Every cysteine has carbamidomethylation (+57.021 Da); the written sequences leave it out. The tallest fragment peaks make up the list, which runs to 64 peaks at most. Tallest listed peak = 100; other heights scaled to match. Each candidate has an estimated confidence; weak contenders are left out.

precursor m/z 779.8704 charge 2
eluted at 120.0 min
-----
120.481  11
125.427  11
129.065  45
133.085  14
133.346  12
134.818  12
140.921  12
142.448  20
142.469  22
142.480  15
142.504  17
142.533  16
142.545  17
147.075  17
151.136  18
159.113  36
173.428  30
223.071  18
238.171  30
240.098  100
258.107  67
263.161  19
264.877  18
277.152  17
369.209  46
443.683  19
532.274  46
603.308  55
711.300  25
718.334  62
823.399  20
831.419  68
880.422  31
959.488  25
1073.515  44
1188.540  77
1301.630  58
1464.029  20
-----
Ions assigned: 151.136: y1; 238.171: y2; 240.098: b2-H2O; 258.107: b2; 369.209: y3; 532.274: y4; 603.308: y5; 711.300: b6-NH3; 718.334: y6; 823.399: b7-H2O; 831.419: y7; 959.488: y8; 1073.515: y9; 1188.540: y10; 1301.630: y11
Interpretation: EQLDNQLDAYMSK[Label:2H(4)]
Reliability: confident
Next best: nothing close
Molecular formula: C65H99[2H]4N17O25S; Theoretical neutral mass: 1557.7283 Da; Precursor error: -1.3 ppm; Cleavages seen: 11 of 12; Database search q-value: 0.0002; Species: Homo sapiens

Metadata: The sample comes from Homo sapiens. Recorded for this sample: strain: HEK293T; material: cells; extract: FLAG pull-down of PP7-tagged RNA. Digestion protease: trypsin. The spectra come from Orbitrap Fusion, and fragmentation was by HCD.